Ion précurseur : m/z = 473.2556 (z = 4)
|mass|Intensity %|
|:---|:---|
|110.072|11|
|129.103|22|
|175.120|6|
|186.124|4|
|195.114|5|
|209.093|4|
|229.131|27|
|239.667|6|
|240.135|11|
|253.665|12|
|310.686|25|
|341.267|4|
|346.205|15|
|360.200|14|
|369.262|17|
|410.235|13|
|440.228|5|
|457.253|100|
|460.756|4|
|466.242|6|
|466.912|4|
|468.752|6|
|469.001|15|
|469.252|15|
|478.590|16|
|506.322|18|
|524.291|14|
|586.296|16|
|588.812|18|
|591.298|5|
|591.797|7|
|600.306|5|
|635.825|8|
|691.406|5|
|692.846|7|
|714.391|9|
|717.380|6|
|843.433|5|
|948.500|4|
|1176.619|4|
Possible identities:
- RVLHNAQEVEKEPGQR, 0.99
Molecular formula: C79H132N28O26
Monoisotopic mass: 1888.9868 Da
Protein's organism: Homo sapiens
Neutral mass: 1888.993 Da
Marked peaks:
y1+ 175.120
y3+ 360.200
y4+ 457.253
y4++ 229.131
y5+ 586.296
y6+ 714.391
y7+ 843.433
y10++ 600.306
y11++ 635.825
y12++ 692.846
b3+ 369.262
b4+ 506.322
b4++ 253.665
b5++ 310.686
b6+ 691.406
b6++ 346.205
b7++ 410.235
b8+ 948.500
b9++ 524.291
b10+ 1176.619
b10++ 588.812
b12++ 717.380
b12+++ 478.590
y4-NH3+ 440.228
y10-H2O++ 591.298
y10-NH3++ 591.797
b8-NH3++ 466.242
a3+ 341.267
precursor-H2O++++ 468.752
precursor-NH3++++ 469.001
imm(H) 110.072
precursor-NH3++++ isotope 469.252

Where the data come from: Source organism: Homo sapiens. Acquired with HCD fragmentation.